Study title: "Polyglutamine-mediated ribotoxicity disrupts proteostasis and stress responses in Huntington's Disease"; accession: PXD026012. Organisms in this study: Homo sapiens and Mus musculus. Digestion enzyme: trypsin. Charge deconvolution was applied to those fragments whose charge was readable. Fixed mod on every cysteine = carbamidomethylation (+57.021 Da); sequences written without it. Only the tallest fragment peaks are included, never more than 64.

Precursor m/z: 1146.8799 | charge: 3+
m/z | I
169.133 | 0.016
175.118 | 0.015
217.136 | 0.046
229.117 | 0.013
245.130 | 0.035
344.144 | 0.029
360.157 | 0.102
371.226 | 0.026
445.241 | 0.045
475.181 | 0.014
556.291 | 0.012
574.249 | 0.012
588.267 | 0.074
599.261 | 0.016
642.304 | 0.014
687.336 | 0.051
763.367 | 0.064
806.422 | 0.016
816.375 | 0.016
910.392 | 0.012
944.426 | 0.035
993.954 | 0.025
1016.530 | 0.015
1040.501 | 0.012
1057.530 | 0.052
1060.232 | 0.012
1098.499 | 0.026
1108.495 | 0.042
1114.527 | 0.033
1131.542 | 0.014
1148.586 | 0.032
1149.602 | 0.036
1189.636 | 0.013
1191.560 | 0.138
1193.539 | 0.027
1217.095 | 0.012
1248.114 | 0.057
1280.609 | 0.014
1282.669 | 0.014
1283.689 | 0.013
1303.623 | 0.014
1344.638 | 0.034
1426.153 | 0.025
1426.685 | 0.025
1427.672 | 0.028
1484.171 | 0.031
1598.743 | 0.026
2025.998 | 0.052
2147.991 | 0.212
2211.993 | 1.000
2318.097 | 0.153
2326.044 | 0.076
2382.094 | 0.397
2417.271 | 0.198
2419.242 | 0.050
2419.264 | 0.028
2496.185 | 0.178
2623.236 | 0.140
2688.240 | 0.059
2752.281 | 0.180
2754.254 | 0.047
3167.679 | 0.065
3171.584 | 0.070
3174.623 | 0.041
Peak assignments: none
What it could be: none found